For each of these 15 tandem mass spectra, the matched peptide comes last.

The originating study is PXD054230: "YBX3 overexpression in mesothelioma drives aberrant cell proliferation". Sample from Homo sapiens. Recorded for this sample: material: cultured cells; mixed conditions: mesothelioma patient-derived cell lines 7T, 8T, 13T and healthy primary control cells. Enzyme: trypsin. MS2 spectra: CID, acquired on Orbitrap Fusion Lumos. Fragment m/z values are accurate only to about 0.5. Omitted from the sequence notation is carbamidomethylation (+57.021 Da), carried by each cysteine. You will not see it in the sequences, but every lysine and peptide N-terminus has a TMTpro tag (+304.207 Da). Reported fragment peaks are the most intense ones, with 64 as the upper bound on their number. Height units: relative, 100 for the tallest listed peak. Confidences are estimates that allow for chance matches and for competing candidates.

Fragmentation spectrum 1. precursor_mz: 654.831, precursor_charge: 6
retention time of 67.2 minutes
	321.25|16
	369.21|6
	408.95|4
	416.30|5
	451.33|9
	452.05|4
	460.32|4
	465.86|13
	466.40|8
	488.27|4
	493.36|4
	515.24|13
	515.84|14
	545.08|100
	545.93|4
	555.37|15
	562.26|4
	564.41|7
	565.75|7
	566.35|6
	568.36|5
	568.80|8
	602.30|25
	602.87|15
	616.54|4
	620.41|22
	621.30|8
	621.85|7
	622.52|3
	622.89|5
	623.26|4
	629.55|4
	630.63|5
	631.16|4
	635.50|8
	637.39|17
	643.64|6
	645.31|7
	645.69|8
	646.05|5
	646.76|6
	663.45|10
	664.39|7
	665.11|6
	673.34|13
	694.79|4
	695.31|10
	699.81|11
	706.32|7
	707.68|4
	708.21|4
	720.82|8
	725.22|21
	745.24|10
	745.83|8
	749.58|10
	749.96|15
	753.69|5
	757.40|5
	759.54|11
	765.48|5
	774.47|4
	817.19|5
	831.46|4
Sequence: GTEAPAVVTEEEDDDEETAPPVIAPRPDHTK - highly likely
Intensity explained: 4%
Bond coverage: 3 of 30
Protein match: Serine/threonine-protein kinase PAK 2 (PAK2, Q13177)
Organism: Homo sapiens
Residues whose order the peaks leave open: G1-A4, P5-A6, V7-T30
Annotated peaks: {"y1": 451.33, "b4": 663.45, "b6": 831.46}

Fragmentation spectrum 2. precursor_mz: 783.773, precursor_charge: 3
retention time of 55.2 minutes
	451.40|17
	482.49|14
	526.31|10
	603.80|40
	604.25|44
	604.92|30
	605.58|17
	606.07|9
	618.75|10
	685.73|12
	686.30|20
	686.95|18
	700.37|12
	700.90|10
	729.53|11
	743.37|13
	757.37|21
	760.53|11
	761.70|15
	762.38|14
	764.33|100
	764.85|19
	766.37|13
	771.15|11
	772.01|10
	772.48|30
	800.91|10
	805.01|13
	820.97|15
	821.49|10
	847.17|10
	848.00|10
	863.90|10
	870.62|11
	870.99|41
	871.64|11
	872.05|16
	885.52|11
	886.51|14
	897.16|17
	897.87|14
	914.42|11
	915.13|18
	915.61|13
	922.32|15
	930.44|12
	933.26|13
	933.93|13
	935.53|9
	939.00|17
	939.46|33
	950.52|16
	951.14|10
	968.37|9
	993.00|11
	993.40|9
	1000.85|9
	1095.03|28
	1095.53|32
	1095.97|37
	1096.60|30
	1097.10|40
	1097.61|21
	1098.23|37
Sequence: KPESEGYLQEEK - highly likely
Intensity explained: 8%
Bond coverage: 5 of 11
Protein match: Centrosomal protein of 55 kDa (CEP55, Q53EZ4)
Organism: Homo sapiens
Residues whose order the peaks leave open: K1-E3, S4-Y7, L8-Q9
Annotated peaks: {"y1": 451.40, "y5": 950.52, "b3²⁺": 482.49, "b7²⁺": 700.37, "b9²⁺": 820.97, "b10²⁺": 885.52, "a3": 935.53}

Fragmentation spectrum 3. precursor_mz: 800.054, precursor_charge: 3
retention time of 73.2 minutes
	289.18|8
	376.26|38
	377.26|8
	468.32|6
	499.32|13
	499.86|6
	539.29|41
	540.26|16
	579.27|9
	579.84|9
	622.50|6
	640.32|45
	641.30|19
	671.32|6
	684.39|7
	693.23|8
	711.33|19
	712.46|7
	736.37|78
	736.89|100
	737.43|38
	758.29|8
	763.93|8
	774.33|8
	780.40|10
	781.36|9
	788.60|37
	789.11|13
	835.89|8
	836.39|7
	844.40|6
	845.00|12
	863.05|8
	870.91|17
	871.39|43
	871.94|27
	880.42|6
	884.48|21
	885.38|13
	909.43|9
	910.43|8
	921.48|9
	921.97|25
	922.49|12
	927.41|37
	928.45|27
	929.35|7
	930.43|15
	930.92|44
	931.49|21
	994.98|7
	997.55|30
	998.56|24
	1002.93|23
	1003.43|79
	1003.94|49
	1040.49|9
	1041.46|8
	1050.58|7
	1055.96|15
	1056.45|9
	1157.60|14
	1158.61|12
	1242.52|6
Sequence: YSESLLCSNLESATYSNR - almost certain
Intensity explained: 50%
Bond coverage: 13 of 17
Protein match: Mitochondrial import receptor subunit TOM34 (TOMM34, Q15785)
Organism: Homo sapiens
Residues whose order the peaks leave open: S4-L5, S8-N9, E11-S12, N17-R18
Annotated peaks: {"y2": 289.18, "y3": 376.26, "y4": 539.29, "y5": 640.32, "y6": 711.33, "y8": 927.41, "y9": 1040.49, "y16²⁺": 922.49, "b1": 468.32, "b3": 684.39, "b5": 884.48, "b6": 997.55, "b6²⁺": 499.32, "b7": 1157.60, "b7²⁺": 579.27, "b10²⁺": 736.37, "b12²⁺": 844.40, "b13²⁺": 880.42, "b14²⁺": 930.92, "b16²⁺": 1055.96, "y7-H2O": 780.40, "y8-H2O": 909.43, "b13-H2O²⁺": 870.91, "b14-H2O²⁺": 921.48, "y3+i": 377.26, "y4+i": 540.26, "y5+i": 641.30, "y6+i": 712.46, "b5+i": 885.38, "y8+i": 928.45, "b6+i": 998.56, "b7+i": 1158.61}

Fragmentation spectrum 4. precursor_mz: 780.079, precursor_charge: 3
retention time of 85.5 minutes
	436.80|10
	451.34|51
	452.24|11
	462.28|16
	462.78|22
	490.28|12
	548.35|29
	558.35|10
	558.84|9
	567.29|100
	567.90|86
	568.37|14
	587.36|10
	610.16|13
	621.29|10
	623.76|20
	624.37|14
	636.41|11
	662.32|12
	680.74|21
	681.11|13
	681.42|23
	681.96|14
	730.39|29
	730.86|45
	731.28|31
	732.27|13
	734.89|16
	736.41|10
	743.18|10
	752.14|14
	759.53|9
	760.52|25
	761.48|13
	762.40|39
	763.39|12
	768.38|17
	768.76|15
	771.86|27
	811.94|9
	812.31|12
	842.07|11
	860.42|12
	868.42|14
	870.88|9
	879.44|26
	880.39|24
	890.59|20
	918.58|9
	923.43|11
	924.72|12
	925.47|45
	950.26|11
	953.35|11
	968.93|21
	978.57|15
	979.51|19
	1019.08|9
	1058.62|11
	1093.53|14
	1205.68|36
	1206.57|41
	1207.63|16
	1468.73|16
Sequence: EDSDEVHLEELSLSK - highly likely
Intensity explained: 13%
Bond coverage: 6 of 14
Protein match: Lymphocyte-specific protein 1 (LSP1, P33241)
Organism: Homo sapiens
Residues whose order the peaks leave open: D2-S3, D4-E5, L8-S14
Annotated peaks: {"y1": 451.34, "y9²⁺": 680.74, "y10²⁺": 730.39, "y14²⁺": 953.35, "b3": 636.41, "b6": 979.51, "b7²⁺": 558.84, "y1+i": 452.24}

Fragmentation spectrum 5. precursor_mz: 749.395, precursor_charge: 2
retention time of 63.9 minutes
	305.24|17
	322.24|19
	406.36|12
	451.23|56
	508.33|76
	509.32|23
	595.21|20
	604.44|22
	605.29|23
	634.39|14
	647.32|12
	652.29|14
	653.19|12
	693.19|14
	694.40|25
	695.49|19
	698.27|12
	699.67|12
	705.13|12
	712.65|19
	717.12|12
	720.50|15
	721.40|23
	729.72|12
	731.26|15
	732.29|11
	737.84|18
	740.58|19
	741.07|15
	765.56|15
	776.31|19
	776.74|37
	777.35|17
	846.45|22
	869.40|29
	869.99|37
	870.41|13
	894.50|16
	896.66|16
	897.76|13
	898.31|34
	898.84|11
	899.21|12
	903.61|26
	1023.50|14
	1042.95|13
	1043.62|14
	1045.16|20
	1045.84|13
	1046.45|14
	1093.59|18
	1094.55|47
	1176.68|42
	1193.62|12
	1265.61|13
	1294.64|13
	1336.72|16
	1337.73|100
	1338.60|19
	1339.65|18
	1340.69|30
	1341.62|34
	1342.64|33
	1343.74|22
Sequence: VAELENSEFR - almost certain
Intensity explained: 21%
Bond coverage: 6 of 9
Protein match: Lymphocyte function-associated antigen 3 (CD58, P19256)
Organism: Homo sapiens
Residues whose order the peaks leave open: L4-E5, N6-S7, F9-R10
Annotated peaks: {"y2": 322.24, "y3": 451.23, "y5": 652.29, "y7": 894.50, "y8": 1023.50, "y9": 1094.55, "b3": 604.44, "b5": 846.45, "b8": 1176.68, "y2-NH3": 305.24, "p-H2O²⁺": 740.58}

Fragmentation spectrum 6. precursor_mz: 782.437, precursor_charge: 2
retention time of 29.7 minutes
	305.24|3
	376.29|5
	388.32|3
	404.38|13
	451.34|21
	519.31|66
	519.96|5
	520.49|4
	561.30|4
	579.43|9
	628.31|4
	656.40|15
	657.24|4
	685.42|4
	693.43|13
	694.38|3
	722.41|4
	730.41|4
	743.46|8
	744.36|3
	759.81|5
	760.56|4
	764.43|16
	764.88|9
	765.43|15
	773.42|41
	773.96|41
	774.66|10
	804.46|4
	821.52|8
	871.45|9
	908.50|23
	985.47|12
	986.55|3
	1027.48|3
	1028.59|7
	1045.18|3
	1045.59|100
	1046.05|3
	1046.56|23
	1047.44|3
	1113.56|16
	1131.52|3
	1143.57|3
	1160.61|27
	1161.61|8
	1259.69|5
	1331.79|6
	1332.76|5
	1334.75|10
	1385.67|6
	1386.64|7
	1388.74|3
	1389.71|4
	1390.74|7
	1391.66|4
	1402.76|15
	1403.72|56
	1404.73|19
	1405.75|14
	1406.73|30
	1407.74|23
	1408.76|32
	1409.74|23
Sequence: VDHSQNQK - almost certain
Intensity explained: 50%
Bond coverage: 7 of 7
Protein match: N-alpha-acetyltransferase 50 (NAA50, Q9GZZ1)
Organism: Homo sapiens
Residues whose order the peaks leave open: none
Annotated peaks: {"y1": 451.34, "y2": 579.43, "y3": 693.43, "y4": 821.52, "y5": 908.50, "y6": 1045.59, "y7": 1160.61, "b1": 404.38, "b2": 519.31, "b3": 656.40, "b4": 743.46, "b5": 871.45, "b6": 985.47, "b7": 1113.56, "y2-H2O": 561.30, "y4-NH3": 804.46, "y6-H2O": 1027.48, "y6-NH3": 1028.59, "y7-NH3": 1143.57, "a1": 376.29, "a3": 628.31, "p-H2O²⁺": 773.42, "b3+i": 657.24, "y3+i": 694.38, "b4+i": 744.36, "b6+i": 986.55, "y7+i": 1161.61}

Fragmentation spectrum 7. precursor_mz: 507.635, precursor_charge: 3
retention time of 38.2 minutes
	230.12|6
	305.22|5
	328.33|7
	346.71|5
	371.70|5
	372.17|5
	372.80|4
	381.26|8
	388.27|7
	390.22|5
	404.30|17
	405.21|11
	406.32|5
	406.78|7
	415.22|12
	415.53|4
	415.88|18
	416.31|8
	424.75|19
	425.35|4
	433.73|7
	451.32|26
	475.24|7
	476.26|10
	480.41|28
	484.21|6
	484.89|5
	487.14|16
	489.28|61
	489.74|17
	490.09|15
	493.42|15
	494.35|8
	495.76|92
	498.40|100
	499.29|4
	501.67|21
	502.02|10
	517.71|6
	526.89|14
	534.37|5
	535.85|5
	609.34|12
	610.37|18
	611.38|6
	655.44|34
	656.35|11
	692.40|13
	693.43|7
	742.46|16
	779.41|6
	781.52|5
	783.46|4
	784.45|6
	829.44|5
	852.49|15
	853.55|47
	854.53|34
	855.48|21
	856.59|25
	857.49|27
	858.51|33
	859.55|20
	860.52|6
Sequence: TQSASPPPK - highly likely
Intensity explained: 22%
Bond coverage: 5 of 8
Protein match: LINE-1 retrotransposable element ORF1 protein (L1RE1, Q9UN81)
Organism: Homo sapiens
Residues whose order the peaks leave open: T1-Q2, S3-A4
Annotated peaks: {"y1": 451.32, "y4": 742.46, "y4²⁺": 371.70, "y5": 829.44, "y5²⁺": 415.22, "b2": 534.37, "b4": 692.40, "b4²⁺": 346.71, "b5": 779.41, "b5²⁺": 390.22, "b7²⁺": 487.14, "b8²⁺": 535.85, "b5-H2O²⁺": 381.26, "b6-H2O": 858.51, "b8-H2O²⁺": 526.89, "p-H2O³⁺": 501.67, "b4+i": 693.43, "b6-H2O+i": 859.55}

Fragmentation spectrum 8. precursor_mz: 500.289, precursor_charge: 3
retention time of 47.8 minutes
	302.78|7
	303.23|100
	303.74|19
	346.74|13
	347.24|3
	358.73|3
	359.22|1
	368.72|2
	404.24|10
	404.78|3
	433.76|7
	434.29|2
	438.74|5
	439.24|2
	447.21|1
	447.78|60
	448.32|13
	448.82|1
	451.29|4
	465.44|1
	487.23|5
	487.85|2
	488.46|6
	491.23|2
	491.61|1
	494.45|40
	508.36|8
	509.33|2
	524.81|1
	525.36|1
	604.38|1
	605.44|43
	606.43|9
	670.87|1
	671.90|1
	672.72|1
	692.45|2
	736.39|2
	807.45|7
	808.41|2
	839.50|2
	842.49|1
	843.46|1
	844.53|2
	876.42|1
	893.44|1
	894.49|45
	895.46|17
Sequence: ITGCASPGK - almost certain
Intensity explained: 80%
Bond coverage: 5 of 8
Protein match: T-complex protein 1 subunit delta (CCT4, P50991)
Organism: Homo sapiens
Residues whose order the peaks leave open: I1-C4
Annotated peaks: {"y1": 451.29, "y2": 508.36, "y3": 605.44, "y3²⁺": 303.23, "y4": 692.45, "y4²⁺": 346.74, "b4": 736.39, "b5": 807.45, "b5²⁺": 404.24, "b6": 894.49, "b6²⁺": 447.78, "y1-NH3": 434.29, "b6-H2O²⁺": 438.74, "b7-H2O²⁺": 487.23, "p-H2O³⁺": 494.45, "y2+i": 509.33, "y3+i": 606.43, "b5+i": 808.41, "b6+i": 895.46}

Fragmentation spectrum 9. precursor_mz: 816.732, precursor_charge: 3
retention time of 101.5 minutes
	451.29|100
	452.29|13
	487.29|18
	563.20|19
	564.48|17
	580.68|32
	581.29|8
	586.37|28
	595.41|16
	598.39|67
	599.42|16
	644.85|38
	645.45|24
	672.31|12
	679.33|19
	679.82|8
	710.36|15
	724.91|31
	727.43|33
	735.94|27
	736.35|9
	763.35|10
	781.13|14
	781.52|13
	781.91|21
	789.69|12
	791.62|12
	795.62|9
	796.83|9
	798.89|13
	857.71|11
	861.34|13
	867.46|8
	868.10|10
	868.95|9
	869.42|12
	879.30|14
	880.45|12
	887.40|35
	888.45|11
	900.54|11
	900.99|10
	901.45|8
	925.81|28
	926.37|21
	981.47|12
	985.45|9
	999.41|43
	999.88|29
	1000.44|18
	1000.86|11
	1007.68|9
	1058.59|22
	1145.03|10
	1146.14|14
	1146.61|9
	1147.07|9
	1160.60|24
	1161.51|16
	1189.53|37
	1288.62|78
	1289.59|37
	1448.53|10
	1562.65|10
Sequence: FFDCDSLVCLCEFK - almost certain
Intensity explained: 55%
Bond coverage: 8 of 13
Protein match: p21-activated protein kinase-interacting protein 1 (PAK1IP1, Q9NWT1)
Organism: Homo sapiens
Residues whose order the peaks leave open: F1-D3, C4-L7
Annotated peaks: {"y1": 451.29, "y2": 598.39, "y3": 727.43, "y4": 887.40, "y6": 1160.60, "y6²⁺": 580.68, "y11²⁺": 868.10, "b7": 1189.53, "b7²⁺": 595.41, "b8": 1288.62, "b8²⁺": 644.85, "b9": 1448.53, "b9²⁺": 724.91, "b10²⁺": 781.52, "b11²⁺": 861.34, "b12²⁺": 926.37, "b13²⁺": 999.88, "y3-NH3": 710.36, "y4-H2O": 869.42, "b7-H2O²⁺": 586.37, "y4+i": 888.45, "y6+i": 1161.51, "b8+i": 1289.59}

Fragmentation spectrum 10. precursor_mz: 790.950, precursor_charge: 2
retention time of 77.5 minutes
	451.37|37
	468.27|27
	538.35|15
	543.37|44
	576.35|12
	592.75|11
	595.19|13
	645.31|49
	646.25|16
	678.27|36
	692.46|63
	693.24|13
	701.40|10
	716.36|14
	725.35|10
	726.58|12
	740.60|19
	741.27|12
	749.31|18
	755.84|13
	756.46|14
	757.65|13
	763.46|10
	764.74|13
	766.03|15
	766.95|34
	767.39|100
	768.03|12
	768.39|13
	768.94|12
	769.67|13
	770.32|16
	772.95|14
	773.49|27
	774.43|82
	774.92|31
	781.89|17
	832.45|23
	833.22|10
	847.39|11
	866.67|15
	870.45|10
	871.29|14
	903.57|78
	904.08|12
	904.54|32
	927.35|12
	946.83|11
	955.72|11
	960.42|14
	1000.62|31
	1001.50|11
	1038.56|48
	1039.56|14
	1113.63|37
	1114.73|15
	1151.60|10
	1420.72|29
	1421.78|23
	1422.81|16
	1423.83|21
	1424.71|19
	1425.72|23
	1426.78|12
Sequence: YIGEVGDIVVGR - almost certain
Intensity explained: 25%
Bond coverage: 5 of 11
Protein match: Exosome complex component RRP4 (EXOSC2, Q13868)
Organism: Homo sapiens
Residues whose order the peaks leave open: G3-E4, V5-D7, V9-R12
Annotated peaks: {"y5": 543.37, "y10": 1000.62, "y11": 1113.63, "b1": 468.27, "b4": 767.39, "b7": 1038.56, "b8": 1151.60, "p-H2O²⁺": 781.89, "y10+i": 1001.50, "b7+i": 1039.56, "y11+i": 1114.73}

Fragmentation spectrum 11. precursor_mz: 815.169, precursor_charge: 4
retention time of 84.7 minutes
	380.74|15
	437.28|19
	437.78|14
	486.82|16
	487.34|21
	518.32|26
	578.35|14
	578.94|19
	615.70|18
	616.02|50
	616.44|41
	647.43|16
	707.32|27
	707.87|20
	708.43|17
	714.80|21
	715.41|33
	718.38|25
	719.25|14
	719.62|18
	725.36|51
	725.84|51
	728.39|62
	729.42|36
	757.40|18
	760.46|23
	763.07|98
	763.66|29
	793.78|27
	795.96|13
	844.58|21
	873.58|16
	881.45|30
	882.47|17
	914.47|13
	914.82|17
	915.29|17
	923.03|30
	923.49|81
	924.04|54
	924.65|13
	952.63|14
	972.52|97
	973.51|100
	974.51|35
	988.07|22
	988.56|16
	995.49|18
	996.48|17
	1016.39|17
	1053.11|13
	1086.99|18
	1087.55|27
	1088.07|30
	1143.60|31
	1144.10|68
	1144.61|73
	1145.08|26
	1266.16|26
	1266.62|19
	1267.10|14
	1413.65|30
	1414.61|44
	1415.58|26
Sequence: DINAYNCEEPTEKLPFPIIDDR - highly likely
Intensity explained: 30%
Bond coverage: 9 of 21
Protein match: Peroxiredoxin-6 (PRDX6, P30041)
Organism: Homo sapiens
Residues whose order the peaks leave open: D1-N3, C7-E9, P10-K13, P15-F16, P17-I18, I19-R22
Annotated peaks: {"y4": 518.32, "y6": 728.39, "y8": 972.52, "y8²⁺": 486.82, "y13²⁺": 923.49, "y13³⁺": 616.02, "b3": 647.43, "b4": 718.38, "b5": 881.45, "b6": 995.49, "b9": 1413.65, "b13²⁺": 1086.99, "b14²⁺": 1143.60, "b8-H2O": 1266.62, "b4+i": 719.25, "y6+i": 729.42, "b5+i": 882.47}

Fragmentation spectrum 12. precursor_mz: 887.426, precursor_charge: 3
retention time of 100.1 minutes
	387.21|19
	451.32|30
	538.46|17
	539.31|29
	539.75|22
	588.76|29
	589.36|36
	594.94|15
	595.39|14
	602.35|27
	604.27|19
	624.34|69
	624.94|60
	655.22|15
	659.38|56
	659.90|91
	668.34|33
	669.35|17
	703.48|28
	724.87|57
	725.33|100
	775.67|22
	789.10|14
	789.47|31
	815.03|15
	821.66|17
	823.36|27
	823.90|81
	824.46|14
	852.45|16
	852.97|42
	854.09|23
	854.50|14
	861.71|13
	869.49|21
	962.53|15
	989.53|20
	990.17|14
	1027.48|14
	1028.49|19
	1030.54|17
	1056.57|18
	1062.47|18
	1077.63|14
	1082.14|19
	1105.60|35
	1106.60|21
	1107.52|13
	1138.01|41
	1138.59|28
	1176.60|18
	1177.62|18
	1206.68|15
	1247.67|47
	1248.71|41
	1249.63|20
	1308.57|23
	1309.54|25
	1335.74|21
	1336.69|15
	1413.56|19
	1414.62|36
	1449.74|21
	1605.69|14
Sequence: AEVVMQDVAPNPDDPEDFPALS - highly likely
Intensity explained: 18%
Bond coverage: 8 of 21
Protein match: Intracellular hyaluronan-binding protein 4 (HABP4, Q5JVS0)
Organism: Homo sapiens
Residues whose order the peaks leave open: A1-V3, M5-Q6, P10-P12, D13-F18, P19-S22
Annotated peaks: {"y4": 387.21, "y10": 1105.60, "y13": 1413.56, "b3": 604.27, "b4": 703.48, "b6": 962.53, "b7": 1077.63, "b8": 1176.60, "b9": 1247.67, "b18²⁺": 1138.01, "y10+i": 1106.60, "b9+i": 1248.71}

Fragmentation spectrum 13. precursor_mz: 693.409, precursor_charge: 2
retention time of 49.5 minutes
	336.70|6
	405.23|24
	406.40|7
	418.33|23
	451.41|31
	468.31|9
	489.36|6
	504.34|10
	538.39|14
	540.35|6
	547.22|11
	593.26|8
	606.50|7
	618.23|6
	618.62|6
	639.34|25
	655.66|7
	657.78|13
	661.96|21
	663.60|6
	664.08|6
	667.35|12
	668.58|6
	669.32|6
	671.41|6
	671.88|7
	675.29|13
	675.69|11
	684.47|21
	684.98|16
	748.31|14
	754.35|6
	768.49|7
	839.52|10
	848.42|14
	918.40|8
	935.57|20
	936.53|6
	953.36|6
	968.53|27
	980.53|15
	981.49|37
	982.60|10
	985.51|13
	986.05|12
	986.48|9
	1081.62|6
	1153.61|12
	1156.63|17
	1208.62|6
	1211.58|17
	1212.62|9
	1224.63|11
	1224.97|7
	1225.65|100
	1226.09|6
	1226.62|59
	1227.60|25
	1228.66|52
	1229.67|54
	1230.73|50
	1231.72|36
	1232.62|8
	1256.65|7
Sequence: LETAESK - highly likely
Intensity explained: 17%
Bond coverage: 5 of 6
Protein match: Serine/arginine repetitive matrix protein 2 (SRRM2, Q9UQ35)
Organism: Homo sapiens
Residues whose order the peaks leave open: T3-A4
Annotated peaks: {"y1": 451.41, "y2": 538.39, "y3": 667.35, "y5": 839.52, "y6": 968.53, "b1": 418.33, "b5": 848.42, "b6": 935.57, "p-H2O²⁺": 684.47, "b6+i": 936.53}

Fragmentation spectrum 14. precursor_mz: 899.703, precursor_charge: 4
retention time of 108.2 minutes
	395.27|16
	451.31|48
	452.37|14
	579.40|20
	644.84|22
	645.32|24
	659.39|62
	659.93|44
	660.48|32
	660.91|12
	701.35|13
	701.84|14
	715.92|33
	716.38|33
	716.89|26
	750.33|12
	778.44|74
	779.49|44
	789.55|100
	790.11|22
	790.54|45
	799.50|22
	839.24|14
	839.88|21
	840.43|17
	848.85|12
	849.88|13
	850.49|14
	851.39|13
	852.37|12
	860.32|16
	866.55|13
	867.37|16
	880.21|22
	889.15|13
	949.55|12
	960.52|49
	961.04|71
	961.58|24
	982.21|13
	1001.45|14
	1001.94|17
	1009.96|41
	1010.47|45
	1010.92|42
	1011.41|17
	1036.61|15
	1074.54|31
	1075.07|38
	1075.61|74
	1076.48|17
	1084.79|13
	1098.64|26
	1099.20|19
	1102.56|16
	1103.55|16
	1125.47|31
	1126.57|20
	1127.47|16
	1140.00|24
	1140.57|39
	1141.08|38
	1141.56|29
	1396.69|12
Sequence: QCGCSEVYLDCLQTFLPALSCPLQK - highly likely
Intensity explained: 32%
Bond coverage: 11 of 24
Protein match: Exportin-T (XPOT, O43592)
Organism: Homo sapiens
Residues whose order the peaks leave open: Q1-V7, Y8-C11, L12-Q13, P17-L19, P22-L23
Annotated peaks: {"y1": 451.31, "y2": 579.40, "y4": 789.55, "y4²⁺": 395.27, "y5": 949.55, "y6": 1036.61, "y9²⁺": 659.39, "y10²⁺": 715.92, "y12²⁺": 839.88, "y14²⁺": 961.04, "b7": 1125.47, "b14²⁺": 1009.96, "b16²⁺": 1140.00, "b15-H2O²⁺": 1074.54, "y1+i": 452.37, "b7+i": 1126.57}

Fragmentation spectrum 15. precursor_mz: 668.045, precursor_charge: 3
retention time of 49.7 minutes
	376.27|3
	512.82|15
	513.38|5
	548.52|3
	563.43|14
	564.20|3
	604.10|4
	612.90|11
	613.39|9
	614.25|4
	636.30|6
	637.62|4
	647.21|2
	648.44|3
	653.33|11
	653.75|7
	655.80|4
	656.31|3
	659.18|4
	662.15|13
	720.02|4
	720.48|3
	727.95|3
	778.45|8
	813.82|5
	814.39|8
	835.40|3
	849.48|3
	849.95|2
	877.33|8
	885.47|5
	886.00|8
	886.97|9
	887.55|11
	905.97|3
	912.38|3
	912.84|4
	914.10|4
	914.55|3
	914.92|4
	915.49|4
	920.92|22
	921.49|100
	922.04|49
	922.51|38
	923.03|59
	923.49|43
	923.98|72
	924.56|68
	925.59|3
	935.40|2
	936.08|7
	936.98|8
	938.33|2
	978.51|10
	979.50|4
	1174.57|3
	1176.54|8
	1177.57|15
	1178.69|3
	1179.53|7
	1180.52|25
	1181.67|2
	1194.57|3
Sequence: AKSETVLTCATGR - highly likely
Intensity explained: 16%
Bond coverage: 8 of 12
Protein match: Integrin alpha-3 (ITGA3, P26006)
Organism: Homo sapiens
Residues whose order the peaks leave open: S3-E4, L7-T8, C9-T11
Annotated peaks: {"y7": 778.45, "y9": 978.51, "y11": 1194.57, "y12²⁺": 814.39, "b1": 376.27, "b4²⁺": 512.82, "b5²⁺": 563.43, "b6²⁺": 612.90, "b8²⁺": 720.02, "b11²⁺": 886.00, "b12²⁺": 914.55, "y11-H2O": 1176.54, "y11-NH3": 1177.57, "p-H2O³⁺": 662.15, "y9+i": 979.50, "y11-NH3+i": 1178.69}